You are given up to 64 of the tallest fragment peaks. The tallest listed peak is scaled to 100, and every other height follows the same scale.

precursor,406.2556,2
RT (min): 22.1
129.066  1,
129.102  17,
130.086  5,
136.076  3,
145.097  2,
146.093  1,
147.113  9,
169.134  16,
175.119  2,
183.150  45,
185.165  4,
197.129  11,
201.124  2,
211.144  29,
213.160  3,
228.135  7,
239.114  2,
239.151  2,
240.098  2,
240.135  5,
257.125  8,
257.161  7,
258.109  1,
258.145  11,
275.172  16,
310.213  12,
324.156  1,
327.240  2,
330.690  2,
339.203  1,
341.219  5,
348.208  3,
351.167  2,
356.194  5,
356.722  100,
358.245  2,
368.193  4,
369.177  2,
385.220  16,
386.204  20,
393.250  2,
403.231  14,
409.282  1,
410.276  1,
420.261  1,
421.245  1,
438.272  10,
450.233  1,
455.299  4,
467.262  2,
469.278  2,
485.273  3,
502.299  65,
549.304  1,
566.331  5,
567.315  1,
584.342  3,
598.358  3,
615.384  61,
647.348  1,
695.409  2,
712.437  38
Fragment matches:
147.11 y1
275.17 y2
403.23 y3
502.30 y4
615.38 y5
712.44 y6
356.72 y6^2
197.13 b2
310.21 b3
409.28 b4
129.10 y1-H2O
130.09 y1-NH3
257.16 y2-H2O
258.15 y2-NH3
385.22 y3-H2O
386.20 y3-NH3
485.27 y4-NH3
598.36 y5-NH3
695.41 y6-NH3
348.21 y6-NH3^2
169.13 a2
183.15 int. PL-CO
185.17 int. LV-CO
211.14 int. PL
213.16 int. LV
228.14 int. VQ
257.13 int. QQ
341.22 int. LVQ
356.19 int. VQQ
438.27 int. PLVQ
469.28 int. LVQQ
566.33 int. PLVQQ
Peptide call: VPLVQQK
How sure: 0.99
PTMs: none
Formula: C37H66N10O10
Calculated monoisotopic mass: 810.4963 Da
Explained intensity: 91%
Bonds covered: 6 of 6
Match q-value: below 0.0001
Species: Sulfurospirillum multivorans

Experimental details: Organisms in this study: Sulfurospirillum multivorans and Sulfurospirillum cavolei NBRC 109482. Sample conditions: material: cells; extract: crude extract, short SDS gel cleanup. Digestion protease: trypsin. Instrument: Orbitrap Fusion (fragmentation by HCD).